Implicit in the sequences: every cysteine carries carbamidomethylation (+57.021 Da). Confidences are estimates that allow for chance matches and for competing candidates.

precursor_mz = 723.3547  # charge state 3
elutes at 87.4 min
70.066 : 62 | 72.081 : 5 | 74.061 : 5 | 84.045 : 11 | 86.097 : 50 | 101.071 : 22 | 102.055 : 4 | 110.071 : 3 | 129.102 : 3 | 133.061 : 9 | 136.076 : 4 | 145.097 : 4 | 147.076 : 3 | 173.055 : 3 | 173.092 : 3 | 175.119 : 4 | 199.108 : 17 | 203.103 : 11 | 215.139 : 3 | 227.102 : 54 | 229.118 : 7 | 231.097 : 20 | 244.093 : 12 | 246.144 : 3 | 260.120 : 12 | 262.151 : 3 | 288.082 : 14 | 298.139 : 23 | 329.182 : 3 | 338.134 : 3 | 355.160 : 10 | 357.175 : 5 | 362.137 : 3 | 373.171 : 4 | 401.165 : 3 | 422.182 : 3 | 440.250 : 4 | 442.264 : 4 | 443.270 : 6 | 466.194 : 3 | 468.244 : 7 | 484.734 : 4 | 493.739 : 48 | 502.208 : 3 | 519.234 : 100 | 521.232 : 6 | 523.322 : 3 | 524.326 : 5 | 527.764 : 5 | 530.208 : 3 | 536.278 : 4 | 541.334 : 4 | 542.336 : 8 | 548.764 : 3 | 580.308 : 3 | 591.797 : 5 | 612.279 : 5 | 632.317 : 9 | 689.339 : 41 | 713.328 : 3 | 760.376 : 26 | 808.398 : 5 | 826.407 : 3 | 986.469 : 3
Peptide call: TEMLHTILDQPEAGLPCSR
ID confidence: firm
Mods: only the fixed ones
Chemical formula: C91H150N26O31S2
Monoisotopic mass: 2167.0402 Da
Share of listed intensity explained: 84%
From protein: 6-phosphogluconolactonase (CNAG_01216, J9VKE5)
Residues: 210-228
Organism: Cryptococcus neoformans
Measured neutral mass: 2167.042 Da
Peak annotations: imm. P = 70.066 | a(1) = 74.061 | imm. E-H2O = 84.045 | imm. L/I = 86.097 | imm. Q = 101.071 | imm. E = 102.055 | imm. H = 110.071 | y(1) = 175.119 | internal PE-CO = 199.108 | a(2) = 203.103 | internal TI = 215.139 | internal PE = 227.102 | internal LD = 229.118 | b(2) = 231.097 | internal DQ = 244.093 | y(4)²⁺ = 260.120 | y(2) = 262.151 | internal PEA = 298.139 | internal QPE = 355.160 | internal LDQ = 357.175 | b(3) = 362.137 | y(3) = 422.182 | internal PEAGL = 468.244 | y(9)-H2O²⁺ = 484.734 | y(9)²⁺ = 493.739 | y(4)-NH3 = 502.208 | y(4) = 519.234 | b(9)²⁺ = 527.764 | y(10)-H2O²⁺ = 548.764 | b(10)²⁺ = 591.797 | b(5) = 612.279 | y(5) = 632.317 | y(6) = 689.339 | b(6) = 713.328 | y(7) = 760.376 | b(7)-H2O = 808.398 | b(7) = 826.407 | y(9) = 986.469

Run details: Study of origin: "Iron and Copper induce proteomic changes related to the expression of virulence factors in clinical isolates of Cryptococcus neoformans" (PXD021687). Biological source: Cryptococcus neoformans VNI. The sample: strain: clinical isolate 2807 (VNI); material: cytoplasmic protein extract of yeast cells; medium: minimal medium. Proteolysis: trypsin. Run on Q Exactive HF.